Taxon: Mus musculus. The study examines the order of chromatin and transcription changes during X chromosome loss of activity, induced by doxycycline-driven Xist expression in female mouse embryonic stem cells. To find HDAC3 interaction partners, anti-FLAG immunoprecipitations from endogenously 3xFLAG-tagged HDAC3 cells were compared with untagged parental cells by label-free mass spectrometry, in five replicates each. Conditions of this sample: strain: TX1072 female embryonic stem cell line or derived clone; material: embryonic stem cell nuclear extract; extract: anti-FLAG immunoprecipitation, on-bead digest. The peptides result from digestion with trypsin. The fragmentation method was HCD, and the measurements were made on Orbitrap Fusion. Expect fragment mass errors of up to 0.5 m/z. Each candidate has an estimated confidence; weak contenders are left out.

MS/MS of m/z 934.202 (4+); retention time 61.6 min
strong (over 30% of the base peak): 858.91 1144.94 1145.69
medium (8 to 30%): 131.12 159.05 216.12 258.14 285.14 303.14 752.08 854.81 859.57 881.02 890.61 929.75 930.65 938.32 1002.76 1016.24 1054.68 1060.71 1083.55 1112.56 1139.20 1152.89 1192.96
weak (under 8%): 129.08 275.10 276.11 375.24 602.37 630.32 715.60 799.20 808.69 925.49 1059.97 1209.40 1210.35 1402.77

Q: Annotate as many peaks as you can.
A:
- y2 +EK, 276.11
- y3 +V, 375.24
- y5 +KV, 602.37
- y6 +L, 715.60
- y13 2+, 752.08
- y17 2+, 938.32
- y18 2+ +E, 1002.76
- y21 2+ +GQD, 1152.89
- y22 2+ +L, 1209.40
- y29 3+, 1083.55
- y30 3+ +S, 1112.56
- y31 3+ +P, 1144.94
- y33 3+ +GS, 1192.96
- b2 +SA, 159.05
- b3 +G, 216.12
- b4 +S, 303.14
- y1-H2O, 129.08
- y2-H2O, 258.14
- y8-H2O, 925.49
- b4-H2O, 285.14
- b9-H2O, 799.20
- a2, 131.12
- a4, 275.10
- a14, 1402.77
- y27 3+ or b20-NH3 2+, 1016.24

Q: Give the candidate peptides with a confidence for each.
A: SAGSPSSDQDEKQLGQDESTAITSEQNDILKVVEK
Match confidence: very strong
Not ruled out: -